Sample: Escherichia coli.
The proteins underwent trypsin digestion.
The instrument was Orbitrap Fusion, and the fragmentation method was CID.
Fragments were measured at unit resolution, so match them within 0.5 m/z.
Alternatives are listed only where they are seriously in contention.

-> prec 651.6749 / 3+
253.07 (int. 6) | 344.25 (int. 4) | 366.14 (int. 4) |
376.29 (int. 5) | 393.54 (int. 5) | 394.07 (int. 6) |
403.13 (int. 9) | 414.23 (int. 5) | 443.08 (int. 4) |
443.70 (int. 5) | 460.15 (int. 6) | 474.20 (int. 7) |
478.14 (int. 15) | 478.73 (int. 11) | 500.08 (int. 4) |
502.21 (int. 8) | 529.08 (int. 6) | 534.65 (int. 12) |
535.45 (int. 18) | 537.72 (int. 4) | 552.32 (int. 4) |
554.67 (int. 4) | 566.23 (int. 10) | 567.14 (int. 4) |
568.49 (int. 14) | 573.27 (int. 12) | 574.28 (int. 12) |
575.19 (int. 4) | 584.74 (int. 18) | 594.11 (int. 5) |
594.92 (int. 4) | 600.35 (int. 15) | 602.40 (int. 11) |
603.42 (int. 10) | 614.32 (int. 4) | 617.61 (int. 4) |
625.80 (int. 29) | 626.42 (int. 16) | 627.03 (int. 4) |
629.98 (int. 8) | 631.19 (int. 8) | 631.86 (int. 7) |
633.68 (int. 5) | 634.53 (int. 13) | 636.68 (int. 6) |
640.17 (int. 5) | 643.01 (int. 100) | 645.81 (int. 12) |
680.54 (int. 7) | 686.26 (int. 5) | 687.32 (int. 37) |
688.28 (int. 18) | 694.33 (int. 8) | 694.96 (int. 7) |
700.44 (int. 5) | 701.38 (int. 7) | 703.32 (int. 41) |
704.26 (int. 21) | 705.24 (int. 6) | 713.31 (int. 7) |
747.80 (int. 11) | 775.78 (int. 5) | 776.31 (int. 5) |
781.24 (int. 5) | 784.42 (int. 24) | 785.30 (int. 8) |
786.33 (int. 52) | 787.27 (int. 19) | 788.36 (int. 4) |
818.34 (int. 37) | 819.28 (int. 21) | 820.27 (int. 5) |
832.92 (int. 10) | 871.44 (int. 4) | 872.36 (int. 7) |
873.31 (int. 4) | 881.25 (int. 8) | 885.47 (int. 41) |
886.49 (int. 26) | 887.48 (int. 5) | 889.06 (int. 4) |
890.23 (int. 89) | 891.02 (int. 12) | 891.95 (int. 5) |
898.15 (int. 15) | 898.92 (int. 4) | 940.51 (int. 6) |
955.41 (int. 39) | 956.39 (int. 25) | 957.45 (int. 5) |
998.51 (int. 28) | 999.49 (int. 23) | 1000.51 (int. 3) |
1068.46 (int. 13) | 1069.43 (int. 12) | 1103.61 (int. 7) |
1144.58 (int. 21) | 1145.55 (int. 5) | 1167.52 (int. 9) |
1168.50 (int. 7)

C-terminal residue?
R, that is, arginine.

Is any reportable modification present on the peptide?
Yep: a TMT 6/10/11-plex tag on the N-terminus.

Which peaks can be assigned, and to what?
890.23 [b13^2]; 786.33 [b5]; 885.47 [b6]; 703.32 [y5]; 955.41 [y7]; 687.32 [b4]; 818.34 [y6]; 625.80 [b9^2]; 998.51 [b7]; 886.49 [b6 M+1]; 956.39 [y7 M+1]; 819.28 [y6 M+1]; 704.26 [y5 M+1]; 787.27 [b5 M+1]; 584.74 [y9^2]; 688.28 [b4 M+1]; 478.14 [y7^2]; 568.49 [b8^2]; 1068.46 [y8]; 574.28 [b3]; 534.65 [y8^2]; 645.81 [prec-H2O^3]; 747.80 [y12^2]; 832.92 [b12^2]; 566.23 [y4]; 1167.52 [y9]; 403.13 [y3]; 694.33 [b10^2]; 1168.50 [y9 M+1]; 460.15 [b2]; 686.26 [y5-NH3]; 575.19 [b3 M+1]; 567.14 [y4 M+1]

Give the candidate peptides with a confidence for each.
[TMT6plex]-DDNLVVLHDHYLDR
How sure: 0.99

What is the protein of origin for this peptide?
Glycerophosphodiester phosphodiesterase, periplasmic (glpQ, P09394), residues 71 to 84.

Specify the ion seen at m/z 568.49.
m/z 568.49 is identified as b8^2, representing the first 8 residues (DDNLVVLH), charge 2+.